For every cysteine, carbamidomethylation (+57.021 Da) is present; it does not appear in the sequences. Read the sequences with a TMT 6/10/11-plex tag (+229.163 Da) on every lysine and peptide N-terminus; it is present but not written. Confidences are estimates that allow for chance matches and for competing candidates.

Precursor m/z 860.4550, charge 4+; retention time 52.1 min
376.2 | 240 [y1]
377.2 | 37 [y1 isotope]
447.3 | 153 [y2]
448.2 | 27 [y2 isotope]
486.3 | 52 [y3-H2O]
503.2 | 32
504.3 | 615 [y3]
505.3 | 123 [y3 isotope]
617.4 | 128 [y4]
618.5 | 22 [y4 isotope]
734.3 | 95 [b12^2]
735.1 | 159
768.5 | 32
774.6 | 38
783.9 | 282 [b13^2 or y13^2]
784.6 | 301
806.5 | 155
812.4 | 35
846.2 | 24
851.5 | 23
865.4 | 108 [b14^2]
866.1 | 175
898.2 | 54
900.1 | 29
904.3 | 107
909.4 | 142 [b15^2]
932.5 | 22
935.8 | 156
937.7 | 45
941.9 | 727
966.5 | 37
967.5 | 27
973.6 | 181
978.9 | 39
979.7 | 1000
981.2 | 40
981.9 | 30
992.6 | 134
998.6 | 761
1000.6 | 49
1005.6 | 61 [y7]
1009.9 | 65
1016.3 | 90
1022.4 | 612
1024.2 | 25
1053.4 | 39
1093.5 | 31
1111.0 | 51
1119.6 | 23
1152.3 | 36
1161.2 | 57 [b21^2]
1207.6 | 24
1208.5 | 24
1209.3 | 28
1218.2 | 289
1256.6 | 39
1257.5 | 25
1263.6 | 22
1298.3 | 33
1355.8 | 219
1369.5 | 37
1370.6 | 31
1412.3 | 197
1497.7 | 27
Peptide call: IGTYTGPLQHGIVYSGGSSDTICDLLGAK (0.99)
Mods: only the fixed ones
Calculated monoisotopic mass: 3437.7907 Da
Mass error: +0.1 ppm
Explained intensity: 25%
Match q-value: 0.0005
Order not shown by the fragments: I1-I12, V13-Y14, G16-T21, C23-L25

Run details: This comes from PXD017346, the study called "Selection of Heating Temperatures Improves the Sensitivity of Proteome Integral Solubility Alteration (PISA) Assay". The sample material stems from Homo sapiens. Sample details: material: cell line lysate. The protease used was trypsin. Acquisition details: instrument Orbitrap Fusion, fragmentation CID. MS2 resolution: low (0.5 m/z tolerance).